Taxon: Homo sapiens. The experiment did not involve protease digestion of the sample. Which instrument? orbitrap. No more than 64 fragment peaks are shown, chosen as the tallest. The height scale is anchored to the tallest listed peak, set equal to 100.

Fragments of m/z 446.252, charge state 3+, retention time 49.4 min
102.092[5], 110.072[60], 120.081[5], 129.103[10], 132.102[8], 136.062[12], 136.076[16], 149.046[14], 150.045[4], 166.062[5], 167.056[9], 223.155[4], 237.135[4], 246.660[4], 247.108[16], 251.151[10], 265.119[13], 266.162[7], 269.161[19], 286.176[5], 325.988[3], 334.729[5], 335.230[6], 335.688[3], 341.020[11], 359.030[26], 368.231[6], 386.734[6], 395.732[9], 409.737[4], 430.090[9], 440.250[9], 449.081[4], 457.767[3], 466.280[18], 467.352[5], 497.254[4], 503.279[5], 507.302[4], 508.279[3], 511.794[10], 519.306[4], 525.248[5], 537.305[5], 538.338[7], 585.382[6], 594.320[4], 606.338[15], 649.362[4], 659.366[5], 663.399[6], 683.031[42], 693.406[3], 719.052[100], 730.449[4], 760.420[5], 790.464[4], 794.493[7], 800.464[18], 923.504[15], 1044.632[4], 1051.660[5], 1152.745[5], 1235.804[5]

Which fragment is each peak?
110.072,immonium H
269.161,y2+
466.280,y8++
136.076,immonium Y
265.119,a2+
251.151,y2-H2O+
440.250,precursor-H2O+++
132.102,y1+
794.493,y7+
538.338,y5+
368.231,y3+
525.248,b4-H2O+
1044.632,y9+
649.362,y6-NH3+
594.320,b10-H2O++
457.767,y8-NH3++

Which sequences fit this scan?
EYIHKQGIVHL (confident, 99%)

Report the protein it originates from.
Myosin light chain kinase, smooth muscle (MYLK, Q15746), residues 1574 to 1584.

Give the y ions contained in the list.
y1, y2, y3, y5, y7, y8 and y9.

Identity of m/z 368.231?
m/z 368.231 corresponds to y3+, i.e. the last 3 residues (VHL), charge 1+.